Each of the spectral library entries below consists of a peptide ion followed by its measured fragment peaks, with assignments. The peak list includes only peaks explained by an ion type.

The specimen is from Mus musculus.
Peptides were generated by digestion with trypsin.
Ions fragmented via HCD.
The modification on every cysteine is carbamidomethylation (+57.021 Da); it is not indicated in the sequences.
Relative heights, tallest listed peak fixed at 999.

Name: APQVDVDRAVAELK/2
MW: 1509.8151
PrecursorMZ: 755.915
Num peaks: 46
101.071 722 imm. Q
102.055 94 imm. E
129.102 952 y1-18
130.086 758 y1-17
141.102 595 a2
143.118 51 int. AV-28
147.113 999 y1
169.097 477 b2
171.113 38 int. AV
198.124 59 int. PQ-28
200.139 42 int. QV-28
201.087 144 int. AE
226.119 557 int. PQ
228.134 44 int. QV
242.186 79 y2-18
260.197 783 y2
279.145 70 b3-18
297.155 246 b3
325.186 85 int. PQV
343.162 42 int. QVD
368.229 79 a4
371.228 167 y3-18
396.224 80 b4
440.214 165 int. PQVD
441.227 65 b8^2
460.276 171 y4
526.280 92 b10^2
663.354 136 y12-17^2
711.886 47 y13-17^2
720.395 234 y13^2
786.480 212 y7
901.513 44 y8
952.489 40 b9
1000.575 234 y9
1023.555 219 a10
1051.550 194 b10
1094.599 55 a11
1115.604 426 y10
1122.592 82 b11
1214.673 538 y11
1223.635 167 a12
1251.633 478 b12
1324.724 53 y12-18
1336.717 67 a13
1342.727 204 y12
1364.713 82 b13
Conf.: 99%

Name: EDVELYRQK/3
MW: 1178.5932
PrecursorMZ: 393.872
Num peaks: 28
101.071 82 imm. Q
102.055 605 a1
112.087 84 imm. R-17
129.102 599 y1-18
130.086 323 y1-17
136.076 999 imm. Y
147.113 279 y1
217.082 44 a2
227.067 262 b2-18
257.161 82 y2-18
258.145 94 y2-17
275.171 38 y2
297.672 204 y4^2
326.134 43 b3-18
354.214 227 y5^2
409.729 461 y6-18^2
414.245 175 y3-17
418.734 124 y6^2
431.272 266 y3
433.255 80 int. LYR
561.314 86 int. LYRQ
562.298 52 int. ELYR
576.327 101 y4-18
577.310 249 y4-17
594.337 807 y4
707.420 432 y5
818.449 85 y6-18
836.463 260 y6
Conf.: 99%

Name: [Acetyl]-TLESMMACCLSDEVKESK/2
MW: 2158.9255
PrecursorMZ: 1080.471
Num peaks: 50
102.056 79 imm. E
104.053 101 imm. M
129.103 473 y1-18
130.087 174 y1-17
133.043 94 imm. C(cam)
147.113 289 y1
199.072 105 int. ES-18
201.123 63 int. LS
215.139 98 int. LE-28
216.134 52 y2-18
217.082 58 int. ES
219.080 70 int. SM
228.171 30 int. VK
234.145 232 y2
239.139 793 b2-18
240.134 76 int. KE-18
243.134 315 int. LE
257.150 251 b2
258.145 25 int. KE
312.156 545 int. LES-18
321.069 67 int. CC
330.112 31 int. ESM-18
330.166 149 int. LES
332.109 50 int. SDE
345.177 177 y3-18
348.122 46 int. ESM
350.120 25 int. SMM
363.117 27 int. MAC
363.187 160 y3
386.192 419 b3
431.177 51 int. SDEV
434.153 49 int. CCL
445.230 56 a4
455.214 999 b4-18
473.224 422 b4
491.283 288 y4
505.191 46 int. ACCL
586.254 351 b5-18
590.351 106 y5
604.265 153 b5
719.394 105 y6
735.305 93 b6
806.347 26 b7
834.418 77 y7
921.451 141 y8
1034.530 48 y9
1194.563 65 y10
1354.594 78 y11
1425.630 95 y12
1556.668 72 y13
Conf.: 99%